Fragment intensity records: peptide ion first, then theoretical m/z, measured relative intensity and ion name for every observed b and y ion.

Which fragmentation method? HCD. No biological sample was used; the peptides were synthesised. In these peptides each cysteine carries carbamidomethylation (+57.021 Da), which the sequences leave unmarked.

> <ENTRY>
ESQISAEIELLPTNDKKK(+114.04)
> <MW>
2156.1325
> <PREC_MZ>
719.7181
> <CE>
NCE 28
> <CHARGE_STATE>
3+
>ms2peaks
mass = 217.082 abundance = 3 assignment = b(2)+ / mass = 261.156 abundance = 7 assignment = y(1)+ / mass = 345.140 abundance = 17 assignment = b(3)+ / mass = 389.251 abundance = 3 assignment = y(2)+ / mass = 458.225 abundance = 4 assignment = b(4)+ / mass = 472.762 abundance = 21 assignment = y(7)++ / mass = 517.346 abundance = 7 assignment = y(3)+ / mass = 529.304 abundance = 9 assignment = y(8)++ / mass = 545.257 abundance = 1 assignment = b(5)+ / mass = 585.846 abundance = 4 assignment = y(9)++
mass = 632.373 abundance = 2 assignment = y(4)+ / mass = 650.367 abundance = 10 assignment = y(10)++ / mass = 706.909 abundance = 14 assignment = y(11)++ / mass = 745.336 abundance = 2 assignment = b(7)+ / mass = 746.416 abundance = 2 assignment = y(5)+ / mass = 771.430 abundance = 15 assignment = y(12)++ / mass = 806.949 abundance = 29 assignment = y(13)++ / mass = 847.463 abundance = 5 assignment = y(6)+ / mass = 850.465 abundance = 93 assignment = y(14)++ / mass = 858.420 abundance = 2 assignment = b(8)+
mass = 907.007 abundance = 32 assignment = y(15)++ / mass = 944.516 abundance = 100 assignment = y(7)+ / mass = 971.036 abundance = 4 assignment = y(16)++ / mass = 987.463 abundance = 3 assignment = b(9)+ / mass = 1014.552 abundance = 1 assignment = y(17)++ / mass = 1057.600 abundance = 17 assignment = y(8)+ / mass = 1170.684 abundance = 8 assignment = y(9)+ / mass = 1299.727 abundance = 6 assignment = y(10)+

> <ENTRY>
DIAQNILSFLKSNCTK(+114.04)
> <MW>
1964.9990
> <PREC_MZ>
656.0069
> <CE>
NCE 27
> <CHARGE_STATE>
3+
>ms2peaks
mass = 229.118 abundance = 40 assignment = b(2)+ / mass = 261.156 abundance = 13 assignment = y(1)+ / mass = 300.155 abundance = 9 assignment = b(3)+ / mass = 362.203 abundance = 6 assignment = y(2)+ / mass = 426.206 abundance = 1 assignment = y(6)++ / mass = 428.214 abundance = 2 assignment = b(4)+ / mass = 522.234 abundance = 3 assignment = y(3)+ / mass = 542.257 abundance = 2 assignment = b(5)+ / mass = 556.282 abundance = 3 assignment = y(8)++ / mass = 599.798 abundance = 8 assignment = y(9)++
mass = 636.277 abundance = 2 assignment = y(4)+ / mass = 655.341 abundance = 6 assignment = b(6)+ / mass = 656.340 abundance = 23 assignment = y(10)++ / mass = 712.882 abundance = 10 assignment = y(11)++ / mass = 723.309 abundance = 8 assignment = y(5)+ / mass = 769.903 abundance = 27 assignment = y(12)++ / mass = 833.933 abundance = 20 assignment = y(13)++ / mass = 851.404 abundance = 12 assignment = y(6)+ / mass = 869.451 abundance = 100 assignment = y(14)++ / mass = 964.488 abundance = 7 assignment = y(7)+
mass = 1111.556 abundance = 6 assignment = y(8)+ / mass = 1198.589 abundance = 16 assignment = y(9)+ / mass = 1311.673 abundance = 10 assignment = y(10)+ / mass = 1424.757 abundance = 1 assignment = y(11)+

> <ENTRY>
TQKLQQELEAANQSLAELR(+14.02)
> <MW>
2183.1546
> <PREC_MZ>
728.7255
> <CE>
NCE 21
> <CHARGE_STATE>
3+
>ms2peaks
mass = 189.135 abundance = 12 assignment = y(1)+ / mass = 230.114 abundance = 11 assignment = b(2)+ / mass = 302.219 abundance = 18 assignment = y(2)+ / mass = 358.208 abundance = 4 assignment = b(3)+ / mass = 415.740 abundance = 7 assignment = y(7)++ / mass = 428.730 abundance = 7 assignment = b(7)++ / mass = 431.261 abundance = 23 assignment = y(3)+ / mass = 472.762 abundance = 21 assignment = y(8)++ / mass = 485.272 abundance = 17 assignment = b(8)++ / mass = 502.298 abundance = 50 assignment = y(4)+
mass = 508.280 abundance = 13 assignment = y(9)++ / mass = 543.799 abundance = 19 assignment = y(10)++ / mass = 549.793 abundance = 44 assignment = b(9)++ / mass = 585.312 abundance = 63 assignment = b(10)++ / mass = 599.351 abundance = 10 assignment = b(5)+ / mass = 608.320 abundance = 11 assignment = y(11)++ / mass = 615.382 abundance = 39 assignment = y(5)+ / mass = 620.830 abundance = 67 assignment = b(11)++ / mass = 664.862 abundance = 6 assignment = y(12)++ / mass = 677.852 abundance = 41 assignment = b(12)++
mass = 702.414 abundance = 100 assignment = y(6)+ / mass = 727.410 abundance = 7 assignment = b(6)+ / mass = 729.383 abundance = 56 assignment = y(13)++ / mass = 741.881 abundance = 100 assignment = b(13)++ / mass = 785.397 abundance = 38 assignment = b(14)++ / mass = 793.413 abundance = 9 assignment = y(14)++ / mass = 830.473 abundance = 37 assignment = y(7)+ / mass = 841.939 abundance = 26 assignment = b(15)++ / mass = 856.452 abundance = 8 assignment = b(7)+ / mass = 857.442 abundance = 7 assignment = y(15)++
mass = 877.458 abundance = 15 assignment = b(16)++ / mass = 913.984 abundance = 5 assignment = y(16)++ / mass = 941.979 abundance = 18 assignment = b(17)++ / mass = 944.516 abundance = 69 assignment = y(8)+ / mass = 969.536 abundance = 15 assignment = b(8)+ / mass = 978.031 abundance = 8 assignment = y(17)++ / mass = 998.521 abundance = 17 assignment = b(18)++ / mass = 1015.553 abundance = 30 assignment = y(9)+ / mass = 1086.590 abundance = 16 assignment = y(10)+ / mass = 1098.579 abundance = 14 assignment = b(9)+
mass = 1169.616 abundance = 11 assignment = b(10)+ / mass = 1215.633 abundance = 12 assignment = y(11)+ / mass = 1240.653 abundance = 16 assignment = b(11)+ / mass = 1354.696 abundance = 5 assignment = b(12)+

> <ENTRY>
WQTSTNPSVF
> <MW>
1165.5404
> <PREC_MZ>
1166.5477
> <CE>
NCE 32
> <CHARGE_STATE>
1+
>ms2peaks
mass = 265.155 abundance = 16 assignment = y(2)+ / mass = 315.145 abundance = 86 assignment = b(2)+ / mass = 352.187 abundance = 6 assignment = y(3)+ / mass = 416.193 abundance = 38 assignment = b(3)+ / mass = 449.239 abundance = 100 assignment = y(4)+ / mass = 503.225 abundance = 8 assignment = b(4)+ / mass = 563.282 abundance = 10 assignment = y(5)+ / mass = 718.315 abundance = 20 assignment = b(6)+ / mass = 815.368 abundance = 6 assignment = b(7)+ / mass = 852.410 abundance = 6 assignment = y(8)+
mass = 1001.469 abundance = 11 assignment = b(9)+

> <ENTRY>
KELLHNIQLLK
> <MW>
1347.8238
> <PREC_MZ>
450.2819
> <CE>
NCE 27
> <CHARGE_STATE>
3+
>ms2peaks
mass = 147.113 abundance = 100 assignment = y(1)+ / mass = 258.145 abundance = 8 assignment = b(2)+ / mass = 260.197 abundance = 33 assignment = y(2)+ / mass = 307.715 abundance = 3 assignment = y(5)++ / mass = 311.190 abundance = 52 assignment = b(5)++ / mass = 364.737 abundance = 3 assignment = y(6)++ / mass = 368.211 abundance = 51 assignment = b(6)++ / mass = 371.229 abundance = 10 assignment = b(3)+ / mass = 373.281 abundance = 19 assignment = y(3)+ / mass = 424.753 abundance = 33 assignment = b(7)++
mass = 433.266 abundance = 88 assignment = y(7)++ / mass = 484.313 abundance = 45 assignment = b(4)+ / mass = 488.782 abundance = 74 assignment = b(8)++ / mass = 489.808 abundance = 29 assignment = y(8)++ / mass = 501.340 abundance = 36 assignment = y(4)+ / mass = 545.324 abundance = 55 assignment = b(9)++ / mass = 546.350 abundance = 38 assignment = y(9)++ / mass = 601.866 abundance = 41 assignment = b(10)++ / mass = 610.872 abundance = 77 assignment = y(10)++ / mass = 614.424 abundance = 30 assignment = y(5)+
mass = 621.372 abundance = 12 assignment = b(5)+ / mass = 728.466 abundance = 51 assignment = y(6)+ / mass = 735.415 abundance = 4 assignment = b(6)+ / mass = 848.499 abundance = 8 assignment = b(7)+ / mass = 865.525 abundance = 10 assignment = y(7)+ / mass = 976.557 abundance = 5 assignment = b(8)+ / mass = 978.609 abundance = 3 assignment = y(8)+ / mass = 1089.641 abundance = 5 assignment = b(9)+

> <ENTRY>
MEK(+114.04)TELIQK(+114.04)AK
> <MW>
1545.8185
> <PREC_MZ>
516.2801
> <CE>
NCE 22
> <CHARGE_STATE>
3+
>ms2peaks
mass = 147.113 abundance = 6 assignment = y(1)+ / mass = 218.150 abundance = 13 assignment = y(2)+ / mass = 261.090 abundance = 10 assignment = b(2)+ / mass = 294.677 abundance = 13 assignment = y(4)++ / mass = 351.219 abundance = 20 assignment = y(5)++ / mass = 407.761 abundance = 6 assignment = y(6)++ / mass = 423.705 abundance = 28 assignment = b(6)++ / mass = 460.288 abundance = 33 assignment = y(3)+ / mass = 480.247 abundance = 17 assignment = b(7)++ / mass = 503.228 abundance = 3 assignment = b(3)+
mass = 544.276 abundance = 5 assignment = b(8)++ / mass = 588.346 abundance = 100 assignment = y(4)+ / mass = 643.875 abundance = 33 assignment = y(9)++ / mass = 665.345 abundance = 10 assignment = b(9)++ / mass = 700.864 abundance = 5 assignment = b(10)++ / mass = 701.430 abundance = 25 assignment = y(5)+ / mass = 708.396 abundance = 21 assignment = y(10)++ / mass = 733.319 abundance = 12 assignment = b(5)+ / mass = 814.515 abundance = 6 assignment = y(6)+ / mass = 846.403 abundance = 58 assignment = b(6)+
mass = 959.487 abundance = 13 assignment = b(7)+

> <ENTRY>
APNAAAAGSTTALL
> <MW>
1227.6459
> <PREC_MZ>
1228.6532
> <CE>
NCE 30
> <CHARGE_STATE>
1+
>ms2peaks
mass = 283.140 abundance = 75 assignment = b(3)+ / mass = 354.177 abundance = 93 assignment = b(4)+ / mass = 425.214 abundance = 98 assignment = b(5)+ / mass = 496.251 abundance = 100 assignment = b(6)+ / mass = 567.289 abundance = 47 assignment = b(7)+ / mass = 624.310 abundance = 26 assignment = b(8)+ / mass = 711.342 abundance = 16 assignment = b(9)+ / mass = 812.390 abundance = 16 assignment = b(10)+

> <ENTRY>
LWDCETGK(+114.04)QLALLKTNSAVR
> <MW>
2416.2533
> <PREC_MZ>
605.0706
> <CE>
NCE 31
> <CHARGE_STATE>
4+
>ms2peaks
mass = 175.119 abundance = 12 assignment = y(1)+ / mass = 274.187 abundance = 2 assignment = y(2)+ / mass = 300.171 abundance = 47 assignment = b(2)+ / mass = 345.224 abundance = 2 assignment = y(3)+ / mass = 388.225 abundance = 17 assignment = y(7)++ / mass = 395.915 abundance = 2 assignment = y(11)+++ / mass = 415.198 abundance = 11 assignment = b(3)+ / mass = 432.257 abundance = 6 assignment = y(4)+ / mass = 444.767 abundance = 17 assignment = y(8)++ / mass = 501.309 abundance = 28 assignment = y(9)++
mass = 536.827 abundance = 74 assignment = y(10)++ / mass = 538.321 abundance = 10 assignment = y(14)+++ / mass = 546.299 abundance = 15 assignment = y(5)+ / mass = 572.004 abundance = 13 assignment = y(15)+++ / mass = 575.228 abundance = 2 assignment = b(4)+ / mass = 593.369 abundance = 46 assignment = y(11)++ / mass = 615.018 abundance = 4 assignment = y(16)+++ / mass = 616.772 abundance = 5 assignment = b(9)++ / mass = 647.347 abundance = 54 assignment = y(6)+ / mass = 657.399 abundance = 47 assignment = y(12)++
mass = 662.675 abundance = 16 assignment = b(16)+++ / mass = 668.362 abundance = 33 assignment = y(17)+++ / mass = 704.271 abundance = 6 assignment = b(5)+ / mass = 706.704 abundance = 100 assignment = y(18)+++ / mass = 708.832 abundance = 4 assignment = b(11)++ / mass = 768.730 abundance = 49 assignment = y(19)+++ / mass = 775.442 abundance = 45 assignment = y(7)+ / mass = 778.468 abundance = 12 assignment = y(13)++ / mass = 805.319 abundance = 8 assignment = b(6)+ / mass = 806.978 abundance = 40 assignment = y(14)++
mass = 857.502 abundance = 55 assignment = y(15)++ / mass = 888.526 abundance = 20 assignment = y(8)+ / mass = 922.023 abundance = 31 assignment = y(16)++ / mass = 1001.610 abundance = 11 assignment = y(9)+ / mass = 1002.039 abundance = 9 assignment = y(17)++ / mass = 1059.552 abundance = 10 assignment = y(18)++ / mass = 1072.647 abundance = 9 assignment = y(10)+